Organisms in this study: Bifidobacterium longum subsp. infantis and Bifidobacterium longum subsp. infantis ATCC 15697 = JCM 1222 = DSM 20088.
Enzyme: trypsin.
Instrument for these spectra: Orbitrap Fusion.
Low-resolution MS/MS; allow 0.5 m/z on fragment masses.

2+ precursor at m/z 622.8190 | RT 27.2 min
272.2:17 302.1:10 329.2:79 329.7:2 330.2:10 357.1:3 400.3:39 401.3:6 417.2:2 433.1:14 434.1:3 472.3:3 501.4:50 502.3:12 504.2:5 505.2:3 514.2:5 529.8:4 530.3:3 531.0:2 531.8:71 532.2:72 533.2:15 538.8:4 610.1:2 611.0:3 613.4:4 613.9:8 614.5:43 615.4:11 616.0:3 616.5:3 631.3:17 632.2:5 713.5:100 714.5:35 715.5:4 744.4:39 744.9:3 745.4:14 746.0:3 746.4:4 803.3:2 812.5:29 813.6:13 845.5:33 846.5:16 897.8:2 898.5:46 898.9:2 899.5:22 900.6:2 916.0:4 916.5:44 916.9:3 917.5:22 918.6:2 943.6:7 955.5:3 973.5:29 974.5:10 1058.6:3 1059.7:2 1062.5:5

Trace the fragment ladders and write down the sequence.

For precursor m/z 622.8190 and charge 2+: neutral mass 1243.623 Da.

y series, C-terminal residue first, counted from water plus a proton (19.018):
y2 272.2: +253.2 = possibly P + R (order not shown)
y3 329.2: +57.0 = G
y4 400.3: +71.1 = A
y5 501.4: +101.1 = T
y7 713.5: +212.1 = possibly D + P, or L/I + V (order not shown)
y8 812.5: +99.0 = V
y9 943.6: +131.1 = M
y10 1058.6: +115.0 = D
MH+ minus the last y ion: 186.0 = possibly W, or A + D, or E + G, or S + V (order not shown)

b fragments, read from the N-terminus, starting with one proton (1.007):
b(n) 302.1: +301.1 = possibly D + W (order not shown)
b(n) 433.1: +131.0 = M
b(n) 532.2: +99.1 = V
b(n) 631.3: +99.1 = V
b(n) 744.4: +113.1 = L/I
b(n) 845.5: +101.1 = T
b(n) 916.5: +71.0 = A
b(n) 973.5: +57.0 = G
Difference between MH+ less water and the last b ion: 253.1 = possibly P + R (order not shown)

Combined: {186.0}DMVVLTAG{253.2}. These steps give only the mass of each gap. L = Leu or Ile.

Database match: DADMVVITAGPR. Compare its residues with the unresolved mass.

Gap 186.0 -> DA (186.064)
Gap 253.2 -> PR (253.154)
The peptide's calculated mass is 1243.623 Da.

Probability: 0.99
Ion assignments: y2 = 272.2; y3 = 329.2; y4 = 400.3; y5 = 501.4; y7 = 713.5; y8 = 812.5; y9 = 943.6; y9²⁺ = 472.3; y10 = 1058.6; y10²⁺ = 529.8; b3 = 302.1; b4 = 433.1; b5 = 532.2; b6 = 631.3; b7 = 744.4; b8 = 845.5; b9 = 916.5; b10 = 973.5; b5-H2O = 514.2; b6-H2O = 613.4; b9-H2O = 898.5; b10-H2O = 955.5; a5 = 504.2; precursor-H2O²⁺ = 613.9; y4 iso1 = 401.3; b4 iso1 = 434.1; y5 iso1 = 502.3; b5 iso1 = 533.2; b6 iso1 = 632.2; y7 iso1 = 714.5; y8 iso1 = 813.6; b8 iso1 = 846.5; b10 iso1 = 974.5; y10 iso1 = 1059.7